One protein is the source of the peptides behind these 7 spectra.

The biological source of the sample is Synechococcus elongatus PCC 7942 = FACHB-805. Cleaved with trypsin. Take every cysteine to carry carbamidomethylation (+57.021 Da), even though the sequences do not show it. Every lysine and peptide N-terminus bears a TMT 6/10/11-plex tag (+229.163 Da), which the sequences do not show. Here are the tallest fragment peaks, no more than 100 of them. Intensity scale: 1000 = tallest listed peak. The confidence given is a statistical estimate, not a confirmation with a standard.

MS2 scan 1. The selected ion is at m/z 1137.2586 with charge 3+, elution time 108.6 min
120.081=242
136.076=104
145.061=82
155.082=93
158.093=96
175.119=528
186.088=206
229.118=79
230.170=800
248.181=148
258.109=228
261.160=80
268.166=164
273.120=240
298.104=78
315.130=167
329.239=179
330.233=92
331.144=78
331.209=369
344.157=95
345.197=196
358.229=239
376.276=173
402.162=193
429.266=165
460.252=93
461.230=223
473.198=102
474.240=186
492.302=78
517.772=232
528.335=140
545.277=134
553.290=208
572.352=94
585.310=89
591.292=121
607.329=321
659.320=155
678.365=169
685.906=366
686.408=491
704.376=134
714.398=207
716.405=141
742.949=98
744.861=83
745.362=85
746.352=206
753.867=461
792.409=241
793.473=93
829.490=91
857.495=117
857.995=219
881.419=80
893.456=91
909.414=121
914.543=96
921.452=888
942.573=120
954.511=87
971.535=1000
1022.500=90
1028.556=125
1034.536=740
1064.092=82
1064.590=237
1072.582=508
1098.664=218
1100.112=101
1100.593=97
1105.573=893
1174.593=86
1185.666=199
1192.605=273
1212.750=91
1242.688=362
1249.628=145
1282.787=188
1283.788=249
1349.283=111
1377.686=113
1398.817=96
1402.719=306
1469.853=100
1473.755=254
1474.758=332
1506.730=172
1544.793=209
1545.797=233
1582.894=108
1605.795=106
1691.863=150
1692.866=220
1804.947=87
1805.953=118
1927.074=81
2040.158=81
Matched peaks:
ion	m/z
y1 +R	175.119
y3 +GV	331.209
y4 +E	460.252
y5 +M	591.292
y6 +L	704.376
y9 +PGL	971.535
y10 +T	1072.582
y11 +I	1185.666
y12 +G	1242.688
y13 +C	1402.719
y14 +A	1473.755
y15 +A	1544.793
y16 +F	1691.863
y17 +L	1804.947
b1 +V	329.239
b2 +Y	492.302
b3 +D	607.329
b4 +A	678.365
b5 +N	792.409
b6 +E	921.452
b7 +L	1034.536
b8 +A	1105.573
b9 +S	1192.605
b10 +G	1249.628
b11 +Q	1377.686
b12 +E	1506.730
b13 +V	1605.795
y1-NH3	158.093
y9-NH3	954.511
b9-H2O	1174.593
a6	893.456
internal SG	145.061
internal PG	155.082
internal AN	186.088
internal EV	229.118
internal QE	258.109
internal LF	261.160
internal PGL	268.166
internal SGQ	273.120
internal ANE	315.130
internal CGI	331.144
internal ASGQ	344.157
internal SGQE	402.162
immonium F	120.081
immonium Y	136.076
intact tag	230.170
y14+i	1474.758
y15+i	1545.797
y16+i	1692.866
y17+i	1805.953
Candidate: VYDANELASGQEVLFAACGITPGLLMEGVR, 0.99

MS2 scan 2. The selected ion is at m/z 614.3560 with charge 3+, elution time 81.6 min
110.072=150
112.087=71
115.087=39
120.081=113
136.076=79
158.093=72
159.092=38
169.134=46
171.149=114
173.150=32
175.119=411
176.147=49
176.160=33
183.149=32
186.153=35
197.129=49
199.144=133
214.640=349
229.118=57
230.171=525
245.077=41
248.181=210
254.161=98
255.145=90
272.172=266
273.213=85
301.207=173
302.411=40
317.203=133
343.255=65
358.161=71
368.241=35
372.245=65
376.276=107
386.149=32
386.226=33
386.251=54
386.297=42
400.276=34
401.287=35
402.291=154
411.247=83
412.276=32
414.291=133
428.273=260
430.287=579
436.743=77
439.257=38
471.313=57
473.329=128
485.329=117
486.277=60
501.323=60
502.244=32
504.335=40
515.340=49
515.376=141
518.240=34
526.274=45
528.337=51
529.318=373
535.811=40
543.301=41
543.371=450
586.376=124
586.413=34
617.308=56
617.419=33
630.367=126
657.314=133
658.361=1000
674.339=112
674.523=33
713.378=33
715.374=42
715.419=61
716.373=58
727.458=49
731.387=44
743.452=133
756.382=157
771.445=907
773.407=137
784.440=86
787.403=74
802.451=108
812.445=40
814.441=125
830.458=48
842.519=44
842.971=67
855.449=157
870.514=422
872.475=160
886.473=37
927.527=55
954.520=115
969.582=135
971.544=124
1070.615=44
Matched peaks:
ion	m/z
y1 +R	175.119
y2 +P	272.172
y3 +R	428.273
y3(2+)	214.640
y4 +D	543.301
y5 +M	674.339
y6 +V	773.407
y7 +V	872.475
y7(2+)	436.743
y8 +V	971.544
y8(2+)	486.277
y9 +V	1070.615
y9(2+)	535.811
b1 +A	301.207
b2 +I	414.291
b3 +D	529.318
b4 +E	658.361
b5 +L	771.445
b6 +V	870.514
b7 +V	969.582
y1-NH3	158.093
y2-H2O	254.161
y2-NH3	255.145
y3-NH3	411.247
y4-NH3	526.274
y5-NH3	657.314
y6-NH3	756.382
y7-NH3	855.449
y8-NH3	954.520
a1	273.213
a2	386.297
a3	501.323
a4	630.367
a5	743.452
a6	842.519
internal VV-CO	171.149
internal VV	199.144
internal ID	229.118
internal DE	245.077
internal IDE	358.161
internal VMDR	502.244
immonium R-NH3	112.087
intact tag	230.171
Candidate: AIDELVVVVMDRPR, 0.99

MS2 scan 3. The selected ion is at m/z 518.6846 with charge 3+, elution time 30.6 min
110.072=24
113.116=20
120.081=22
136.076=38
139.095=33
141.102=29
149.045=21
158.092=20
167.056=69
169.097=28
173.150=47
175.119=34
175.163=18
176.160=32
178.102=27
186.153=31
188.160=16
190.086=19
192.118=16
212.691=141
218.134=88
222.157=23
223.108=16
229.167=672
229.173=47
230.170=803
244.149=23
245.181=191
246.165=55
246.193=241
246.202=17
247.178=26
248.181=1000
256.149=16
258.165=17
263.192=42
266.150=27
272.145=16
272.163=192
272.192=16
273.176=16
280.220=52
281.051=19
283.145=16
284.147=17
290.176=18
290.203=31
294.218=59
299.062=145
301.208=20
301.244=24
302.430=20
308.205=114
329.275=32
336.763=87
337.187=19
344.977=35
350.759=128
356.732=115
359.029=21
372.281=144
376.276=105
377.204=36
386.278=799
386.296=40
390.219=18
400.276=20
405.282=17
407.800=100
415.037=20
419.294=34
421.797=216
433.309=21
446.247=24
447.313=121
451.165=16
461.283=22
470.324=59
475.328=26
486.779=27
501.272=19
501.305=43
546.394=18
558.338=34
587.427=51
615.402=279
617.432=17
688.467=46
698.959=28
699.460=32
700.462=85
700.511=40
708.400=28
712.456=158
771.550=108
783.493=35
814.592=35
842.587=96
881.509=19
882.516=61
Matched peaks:
ion	m/z
y1 +K	376.276
y2 +A	447.313
y4 +PA	615.402
y4(2+)	308.205
y5 +P	712.456
y5(2+)	356.732
y6 +A	783.493
b1 +K	587.427
b1(2+)	294.218
b2 +L	700.511
b2(2+)	350.759
b3 +A	771.550
b3(2+)	386.278
b4 +A	842.587
b4(2+)	421.797
b5(2+) +P	470.324
a4	814.592
internal APP	266.150
internal AAPP	337.187
intact tag	230.170
Candidate: KLAAPPAAK, 0.99

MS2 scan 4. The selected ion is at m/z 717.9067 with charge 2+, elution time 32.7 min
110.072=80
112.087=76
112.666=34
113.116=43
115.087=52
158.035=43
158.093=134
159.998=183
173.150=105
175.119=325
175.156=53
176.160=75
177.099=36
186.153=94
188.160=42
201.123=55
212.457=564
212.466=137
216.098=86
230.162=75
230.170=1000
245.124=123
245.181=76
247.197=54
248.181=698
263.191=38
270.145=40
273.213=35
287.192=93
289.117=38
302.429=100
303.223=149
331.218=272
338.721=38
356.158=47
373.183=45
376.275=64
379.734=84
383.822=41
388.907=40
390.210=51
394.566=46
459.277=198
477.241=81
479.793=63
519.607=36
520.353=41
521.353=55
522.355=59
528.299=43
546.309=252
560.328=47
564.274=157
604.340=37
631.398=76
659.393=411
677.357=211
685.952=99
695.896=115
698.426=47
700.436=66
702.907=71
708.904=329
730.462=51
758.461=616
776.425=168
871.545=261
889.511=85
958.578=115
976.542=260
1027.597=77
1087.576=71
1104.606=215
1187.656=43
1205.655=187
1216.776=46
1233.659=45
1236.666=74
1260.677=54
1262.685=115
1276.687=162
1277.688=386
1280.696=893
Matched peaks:
ion	m/z
y1 +R	175.119
y3 +QS	390.210
y4 +S	477.241
y5 +S	564.274
y6 +I	677.357
y7 +V	776.425
y8 +L	889.511
y9 +S	976.542
y10 +Q	1104.606
b1 +T	331.218
b2 +Q	459.277
b3 +S	546.309
b4 +L	659.393
b5 +V	758.461
b6 +I	871.545
b7 +S	958.578
y1-NH3	158.093
y2-NH3	245.124
y3-NH3	373.183
y10-NH3	1087.576
b3-H2O	528.299
b8-H2O	1027.597
a1	303.223
a4	631.398
a5	730.462
precursor-H2O(2+)	708.904
immonium R-NH3	112.087
intact tag	230.170
Candidate: TQSLVISSQSR, 0.99

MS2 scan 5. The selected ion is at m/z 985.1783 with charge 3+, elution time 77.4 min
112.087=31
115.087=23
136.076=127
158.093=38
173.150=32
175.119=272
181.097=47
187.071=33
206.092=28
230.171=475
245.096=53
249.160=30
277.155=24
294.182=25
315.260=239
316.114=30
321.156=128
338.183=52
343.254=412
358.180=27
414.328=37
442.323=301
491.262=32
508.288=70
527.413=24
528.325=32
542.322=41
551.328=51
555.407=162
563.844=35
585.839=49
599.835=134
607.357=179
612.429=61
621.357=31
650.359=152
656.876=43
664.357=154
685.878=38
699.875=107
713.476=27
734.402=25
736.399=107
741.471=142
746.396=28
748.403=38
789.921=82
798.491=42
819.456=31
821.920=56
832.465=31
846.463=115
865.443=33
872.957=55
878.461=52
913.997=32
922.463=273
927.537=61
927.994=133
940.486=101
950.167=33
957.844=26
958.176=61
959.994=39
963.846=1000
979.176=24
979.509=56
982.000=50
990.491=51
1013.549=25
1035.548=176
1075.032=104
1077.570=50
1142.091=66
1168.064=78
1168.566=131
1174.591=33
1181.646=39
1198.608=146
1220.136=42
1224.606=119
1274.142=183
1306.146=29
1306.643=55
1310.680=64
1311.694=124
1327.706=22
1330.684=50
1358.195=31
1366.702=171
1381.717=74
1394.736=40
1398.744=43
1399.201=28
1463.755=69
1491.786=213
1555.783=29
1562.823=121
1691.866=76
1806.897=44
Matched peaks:
ion	m/z
y1 +R	175.119
y2 +Y	338.183
y4 +GI	508.288
y5 +V	607.357
y6 +E	736.399
y7 +E	865.443
y8 +G	922.463
y9 +I	1035.548
y10 +Y	1198.608
y11 +L	1311.694
y13 +PM(+15.99)	1555.783
y23(2+)	1306.146
b1 +I	343.254
b2 +V	442.323
b3 +I	555.407
b4 +G	612.429
b5 +E	741.471
b6 +G	798.491
b7 +E	927.537
b8(2+) +R	542.322
b9(2+) +D	599.835
b10 +E	1327.706
b10(2+)	664.357
b11 +A	1398.744
b11(2+)	699.875
b12(2+) +P	748.403
b13(2+) +M(+15.99)	821.920
b14(2+) +L	878.461
b15(2+) +Y	959.994
y1-NH3	158.093
y2-NH3	321.156
y4-NH3	491.262
y12-CH4SO	1394.736
y13-CH4SO	1491.786
y14-CH4SO	1562.823
y15-CH4SO	1691.866
y16-CH4SO	1806.897
y23-CH4SO(2+)	1274.142
b9-NH3	1181.646
b10-NH3	1310.680
b11-NH3	1381.717
a1	315.260
a2	414.328
a3	527.413
a5	713.476
precursor-CH4SO(3+)	963.846
precursor-H2O(3+)	979.176
precursor-NH3(3+)	979.509
internal GE	187.071
internal PM(+15.99)	245.096
internal LY-CO	249.160
internal LY	277.155
internal EGE	316.114
internal PM(+15.99)L	358.180
immonium R-NH3	112.087
immonium Y	136.076
intact tag	230.171
y23(2+)+i	1306.643
Candidate: IVIGEGERDEAPM(+15.99)LYIGEEVGIYR, 0.99

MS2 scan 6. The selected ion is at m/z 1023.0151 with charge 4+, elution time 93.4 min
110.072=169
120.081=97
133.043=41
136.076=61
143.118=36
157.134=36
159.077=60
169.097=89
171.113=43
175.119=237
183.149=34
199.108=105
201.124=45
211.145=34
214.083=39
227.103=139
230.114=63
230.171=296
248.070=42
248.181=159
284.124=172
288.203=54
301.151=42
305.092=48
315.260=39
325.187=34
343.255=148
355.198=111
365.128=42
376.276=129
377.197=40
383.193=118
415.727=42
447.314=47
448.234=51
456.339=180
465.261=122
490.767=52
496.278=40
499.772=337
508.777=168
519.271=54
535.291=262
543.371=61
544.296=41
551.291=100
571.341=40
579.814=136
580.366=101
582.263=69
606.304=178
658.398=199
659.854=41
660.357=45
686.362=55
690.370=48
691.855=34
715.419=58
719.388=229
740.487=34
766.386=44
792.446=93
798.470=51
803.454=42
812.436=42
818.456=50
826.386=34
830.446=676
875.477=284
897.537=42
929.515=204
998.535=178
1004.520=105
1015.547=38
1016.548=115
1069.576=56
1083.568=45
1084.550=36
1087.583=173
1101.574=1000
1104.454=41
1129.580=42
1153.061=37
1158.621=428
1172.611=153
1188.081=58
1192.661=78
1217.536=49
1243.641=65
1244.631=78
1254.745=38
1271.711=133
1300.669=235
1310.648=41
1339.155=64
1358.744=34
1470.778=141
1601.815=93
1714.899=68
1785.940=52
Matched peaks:
ion	m/z
y1 +R	175.119
y3 +AM	377.197
y4 +A	448.234
y5 +A	519.271
y6 +S	606.304
y7 +I	719.388
y8 +V	818.456
y9 +G	875.477
y10 +E	1004.520
y11 +P	1101.574
y11(2+)	551.291
y12 +A	1172.611
y13 +A	1243.641
y14 +G	1300.669
y16 +GI	1470.778
y17 +M	1601.815
y18 +L	1714.899
y19 +A	1785.940
b1 +L	343.255
b2 +I	456.339
b3 +S	543.371
b4 +D	658.398
b5 +G	715.419
b6 +D	830.446
b7 +V	929.515
b8 +S	1016.548
b9 +A	1087.583
b10 +A	1158.621
b11 +I	1271.711
b12 +S	1358.744
b22(2+)	1188.081
b23(2+) +L	1244.631
y11-H2O	1083.568
y11-NH3	1084.550
b6-H2O	812.436
b8-H2O	998.535
b9-H2O	1069.576
a1	315.260
internal GI-CO	143.118
internal SA	159.077
internal AP	169.097
internal GI	171.113
internal PE-CO	199.108
internal IS	201.124
internal PE	227.103
internal SAA	230.114
internal SC	248.070
internal PEG	284.124
internal SAAA	301.151
internal SCG	305.092
internal CGF	365.128
internal PEGV	383.193
internal PEGVI	496.278
immonium H	110.072
immonium F	120.081
immonium C(cam)	133.043
intact tag	230.171
Candidate: LISDGDVSAAISCGFAGTNTHALMGIGAAPEGVISAAAMR, 0.99
Further peaks fit a co-eluting peptide: GGLNVGAVLMLPDGFK, 2+, precursor 1023.59. Ions: y1 376.276, b4 571.341, y3 580.366, y5 792.446, b7 798.470, b8 897.537, b11 1254.745

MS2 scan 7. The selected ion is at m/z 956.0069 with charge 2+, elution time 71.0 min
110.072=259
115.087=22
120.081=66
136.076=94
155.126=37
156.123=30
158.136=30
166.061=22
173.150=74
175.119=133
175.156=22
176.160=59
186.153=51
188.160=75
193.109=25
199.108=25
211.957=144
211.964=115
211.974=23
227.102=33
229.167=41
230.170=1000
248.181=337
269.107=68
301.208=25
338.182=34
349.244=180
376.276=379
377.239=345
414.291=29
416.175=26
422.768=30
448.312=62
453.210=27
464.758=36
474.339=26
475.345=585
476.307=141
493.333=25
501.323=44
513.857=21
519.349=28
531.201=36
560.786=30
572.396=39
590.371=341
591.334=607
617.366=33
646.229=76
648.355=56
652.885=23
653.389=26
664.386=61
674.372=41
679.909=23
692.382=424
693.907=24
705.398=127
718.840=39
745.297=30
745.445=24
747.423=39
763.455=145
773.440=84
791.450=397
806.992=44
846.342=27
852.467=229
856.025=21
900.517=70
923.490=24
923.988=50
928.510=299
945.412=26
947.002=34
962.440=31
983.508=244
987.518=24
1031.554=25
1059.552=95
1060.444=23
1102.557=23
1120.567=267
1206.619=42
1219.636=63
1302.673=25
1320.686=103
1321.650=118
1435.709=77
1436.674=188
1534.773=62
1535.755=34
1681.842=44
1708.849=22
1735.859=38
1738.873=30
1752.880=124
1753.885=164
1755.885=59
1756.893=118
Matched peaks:
ion	m/z
y1 +K	376.276
y2 +V	475.345
y3 +D	590.371
y4 +D	705.398
y5 +F	852.467
y6 +M	983.508
y7 +H	1120.567
y7(2+)	560.786
y8 +V	1219.636
y9 +T	1320.686
y10 +D	1435.709
y11 +V	1534.773
b1 +F	377.239
b2 +V	476.307
b3 +D	591.334
b4 +T	692.382
b5 +V	791.450
b6 +H	928.510
b6(2+)	464.758
b7 +M	1059.552
b8 +F	1206.619
b9 +D	1321.650
b10 +D	1436.674
b10(2+)	718.840
b11 +V	1535.755
y7-H2O	1102.557
y9-H2O	1302.673
b4-H2O	674.372
b5-H2O	773.440
a1	349.244
a2	448.312
a4	664.386
a5	763.455
a6	900.517
a7	1031.554
precursor-H2O(2+)	947.002
internal HM	269.107
internal TVH	338.182
internal HMF	416.175
internal DTVH	453.210
internal HMFD	531.201
immonium H	110.072
immonium F	120.081
intact tag	230.170
Candidate: FVDTVHMFDDVK, 0.99

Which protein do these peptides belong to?
D-fructose 1,6-bisphosphatase class 2/sedoheptulose 1,7-bisphosphatase (Synpcc7942_0505, Q31QY2).

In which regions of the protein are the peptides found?
IVIGEGERDEAPMLYIGEEVGIYR (53-76), KLAAPPAAK (134-142), AIDELVVVVMDRPR (165-178), LISDGDVSAAISCGFAGTNTHALMGIGAAPEGVISAAAMR (195-234), VYDANELASGQEVLFAACGITPGLLMEGVR (278-307), TQSLVISSQSR (315-325), FVDTVHMFDDVK (329-340).

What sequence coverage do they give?
That is 140 of 345 residues, so 41%.